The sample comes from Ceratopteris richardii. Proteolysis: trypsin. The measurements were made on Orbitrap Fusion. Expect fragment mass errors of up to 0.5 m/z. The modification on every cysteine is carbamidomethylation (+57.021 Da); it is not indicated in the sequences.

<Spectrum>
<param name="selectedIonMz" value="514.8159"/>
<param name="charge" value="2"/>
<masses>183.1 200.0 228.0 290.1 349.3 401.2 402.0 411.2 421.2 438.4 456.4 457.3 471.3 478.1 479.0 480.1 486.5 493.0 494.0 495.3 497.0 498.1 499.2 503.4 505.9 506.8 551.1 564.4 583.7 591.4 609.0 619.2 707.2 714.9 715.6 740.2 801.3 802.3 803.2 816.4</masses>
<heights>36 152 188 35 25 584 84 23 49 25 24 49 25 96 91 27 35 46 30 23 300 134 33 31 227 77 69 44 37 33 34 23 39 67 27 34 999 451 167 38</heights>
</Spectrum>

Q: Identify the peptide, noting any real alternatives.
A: NLPILGVFR
P(correct): 0.99

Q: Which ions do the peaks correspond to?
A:
801.3 y7
401.2 y7++
802.3 y7 isotope
505.9 parent-H2O++
228.0 b2
200.0 a2
478.1 y4
551.1 b5
707.2 b7

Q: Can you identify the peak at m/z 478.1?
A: m/z 478.1 is y4: the last 4 residues (GVFR), charge 1+.